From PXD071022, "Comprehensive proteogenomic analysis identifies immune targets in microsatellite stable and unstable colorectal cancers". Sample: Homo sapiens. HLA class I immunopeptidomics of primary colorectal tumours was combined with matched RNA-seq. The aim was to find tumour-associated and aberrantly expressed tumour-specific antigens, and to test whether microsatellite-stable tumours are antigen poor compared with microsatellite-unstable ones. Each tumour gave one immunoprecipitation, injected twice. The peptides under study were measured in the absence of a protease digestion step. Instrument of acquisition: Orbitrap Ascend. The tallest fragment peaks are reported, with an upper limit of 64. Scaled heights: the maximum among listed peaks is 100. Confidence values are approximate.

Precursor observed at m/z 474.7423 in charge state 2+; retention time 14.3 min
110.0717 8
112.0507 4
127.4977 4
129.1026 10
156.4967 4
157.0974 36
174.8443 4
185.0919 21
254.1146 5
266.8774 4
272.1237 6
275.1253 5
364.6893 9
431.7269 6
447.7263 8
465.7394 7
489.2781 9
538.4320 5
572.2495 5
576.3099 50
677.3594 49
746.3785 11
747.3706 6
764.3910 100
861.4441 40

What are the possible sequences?
SPSTSSRQV (confident, 99%)

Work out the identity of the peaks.
a2 = 157.0974; b2 = 185.0919; b3-H2O = 254.1146; b3 = 272.1237; prec-H2O²⁺ = 465.7394; y4 = 489.2781; y5 = 576.3099; y6 = 677.3594; y7-H2O = 746.3785; y7-NH3 = 747.3706; y7 = 764.3910; y8 = 861.4441

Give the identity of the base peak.
The peak at m/z 764.3910 is the ion y7, which here means the last 7 residues (STSSRQV), charge 1+.

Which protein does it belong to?
Torsin-1A-interacting protein 1 (TOR1AIP1, Q5JTV8), residues 315 to 323.